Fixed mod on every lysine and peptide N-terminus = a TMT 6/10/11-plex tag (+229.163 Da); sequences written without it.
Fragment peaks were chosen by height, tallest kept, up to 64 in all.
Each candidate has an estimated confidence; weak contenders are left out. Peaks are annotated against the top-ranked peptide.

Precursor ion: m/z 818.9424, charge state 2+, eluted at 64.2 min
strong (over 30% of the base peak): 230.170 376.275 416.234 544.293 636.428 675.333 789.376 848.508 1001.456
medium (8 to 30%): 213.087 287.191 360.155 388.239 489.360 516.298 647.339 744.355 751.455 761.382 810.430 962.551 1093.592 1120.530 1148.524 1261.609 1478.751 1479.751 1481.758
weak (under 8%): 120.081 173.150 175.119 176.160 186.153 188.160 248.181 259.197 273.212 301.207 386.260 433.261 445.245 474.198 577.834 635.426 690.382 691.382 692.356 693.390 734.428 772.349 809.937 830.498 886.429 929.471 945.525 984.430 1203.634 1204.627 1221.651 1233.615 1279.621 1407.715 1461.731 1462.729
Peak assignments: {"120.081": "imm(F)", "213.087": "internal-PD", "230.170": "intact tag", "259.197": "a1", "287.191": "b1", "360.155": "internal-PDF", "376.275": "y1", "388.239": "a2", "416.234": "b2", "474.198": "internal-NPDF", "489.360": "y2", "516.298": "a3", "544.293": "b3", "636.428": "y3", "647.339": "a4", "675.333": "b4", "734.428": "y4-NH3", "751.455": "y4", "761.382": "a5", "772.349": "b5-NH3", "789.376": "b5", "809.937": "precursor-H2O++", "810.430": "precursor-NH3++", "830.498": "y5-H2O", "848.508": "y5", "886.429": "b6", "945.525": "y6-NH3", "962.551": "y6", "984.430": "b7-NH3", "1001.456": "b7", "1093.592": "y7", "1120.530": "a8", "1148.524": "b8", "1203.634": "y8-H2O", "1204.627": "y8-NH3", "1221.651": "y8", "1233.615": "a9", "1261.609": "b9"}
Interpretation: GEQMNPDFIK (prob. 99%)
Mods: only the fixed ones

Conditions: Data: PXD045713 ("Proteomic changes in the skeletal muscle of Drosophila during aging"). The specimen is from Drosophila melanogaster. Experimental condition: run type: fraction series; strain: w1118; material: thorax (skeletal muscle), male; mixed conditions: age 1 week and 8 weeks; fraction: 12. The digest was prepared with trypsin. Instrument = Orbitrap Fusion; fragmentation = HCD.